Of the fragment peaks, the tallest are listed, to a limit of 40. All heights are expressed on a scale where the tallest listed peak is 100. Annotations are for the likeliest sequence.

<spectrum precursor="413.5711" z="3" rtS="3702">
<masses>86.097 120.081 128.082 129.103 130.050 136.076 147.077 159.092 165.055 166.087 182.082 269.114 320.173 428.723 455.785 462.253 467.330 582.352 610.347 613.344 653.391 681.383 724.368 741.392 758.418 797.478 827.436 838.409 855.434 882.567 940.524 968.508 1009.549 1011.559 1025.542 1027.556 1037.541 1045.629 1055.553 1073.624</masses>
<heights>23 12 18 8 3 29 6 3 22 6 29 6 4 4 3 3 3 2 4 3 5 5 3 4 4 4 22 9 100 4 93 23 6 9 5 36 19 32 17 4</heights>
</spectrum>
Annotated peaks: 166.087 y1 +F; 797.478 b6; 455.785 b7++ +L; 1073.624 b8 +Y; 1045.629 a8; 86.097 Imm-L/I; 120.081 Imm-F; 136.076 Imm-Y
Peptide call: RRDLKQLYF
Reliability: 65%

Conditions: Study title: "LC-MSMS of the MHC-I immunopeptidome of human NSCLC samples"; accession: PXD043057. Sample from Homo sapiens. Conditions of this sample: material: lung tumor tissue; clinical group: non-small cell lung carcinoma; extract: MHC class I immunoprecipitation (W6/32), eluted peptides. The peptides were not produced by a protease digestion step. Which instrument? orbitrap.